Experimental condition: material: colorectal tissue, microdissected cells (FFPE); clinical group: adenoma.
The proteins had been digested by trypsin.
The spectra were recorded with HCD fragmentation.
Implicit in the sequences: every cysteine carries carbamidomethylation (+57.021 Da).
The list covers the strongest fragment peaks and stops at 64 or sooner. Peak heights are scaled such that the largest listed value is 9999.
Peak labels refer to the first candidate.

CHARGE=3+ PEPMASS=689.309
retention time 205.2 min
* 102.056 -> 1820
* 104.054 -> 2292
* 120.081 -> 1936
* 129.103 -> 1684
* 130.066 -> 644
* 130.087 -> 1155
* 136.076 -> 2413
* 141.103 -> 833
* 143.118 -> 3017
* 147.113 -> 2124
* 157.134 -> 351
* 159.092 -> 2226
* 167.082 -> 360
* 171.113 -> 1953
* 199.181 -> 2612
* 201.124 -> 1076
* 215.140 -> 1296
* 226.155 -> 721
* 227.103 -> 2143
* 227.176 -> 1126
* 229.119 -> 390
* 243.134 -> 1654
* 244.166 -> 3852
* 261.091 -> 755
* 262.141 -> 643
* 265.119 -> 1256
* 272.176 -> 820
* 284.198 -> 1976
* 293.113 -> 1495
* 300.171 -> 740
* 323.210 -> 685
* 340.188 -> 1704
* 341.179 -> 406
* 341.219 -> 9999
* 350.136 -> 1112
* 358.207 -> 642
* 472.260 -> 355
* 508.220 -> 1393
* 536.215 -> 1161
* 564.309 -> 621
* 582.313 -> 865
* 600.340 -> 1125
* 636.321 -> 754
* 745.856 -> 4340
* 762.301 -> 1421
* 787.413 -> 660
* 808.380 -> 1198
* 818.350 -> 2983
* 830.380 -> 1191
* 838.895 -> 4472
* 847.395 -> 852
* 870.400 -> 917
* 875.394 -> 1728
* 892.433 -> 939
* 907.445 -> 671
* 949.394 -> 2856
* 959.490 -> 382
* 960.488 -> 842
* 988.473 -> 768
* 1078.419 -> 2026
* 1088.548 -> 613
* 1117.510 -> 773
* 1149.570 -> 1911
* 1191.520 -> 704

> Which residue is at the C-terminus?
Lysine [K].

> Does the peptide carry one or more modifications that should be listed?
None.

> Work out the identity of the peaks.
y1 147.113; y2 244.166; y3 341.219; y3(2+) 171.113; y4 472.260; y7 818.350; y8 949.394; y10 1191.520; b2 293.113; b3 350.136; b4 536.215; b6 762.301; b7 875.394; b8 988.473; b9 1117.510; y1-H2O 129.103; y1-NH3 130.087; y2-H2O 226.155; y3-H2O 323.210; a2 265.119; a4 508.220; a7 847.395; a8 960.488; internal-LL-CO 199.181; internal-EL-CO 215.140; internal-PE 227.103; internal-LL 227.176; internal-EL 243.134; internal-EM 261.091; internal-PEL 340.188; internal-PELLE 582.313; E immonium 102.056; M immonium 104.054; Y immonium 136.076; W immonium 159.092

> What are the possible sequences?
YEGWPELLEMEGCMPPK
Confidence: 0.99
Other candidates: none in contention

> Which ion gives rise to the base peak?
The signal at m/z 341.219 corresponds to y3, namely the last 3 residues (PPK), charge 1+.

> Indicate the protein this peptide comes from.
Protein FAM3D (FAM3D, Q96BQ1), residues 206 to 222.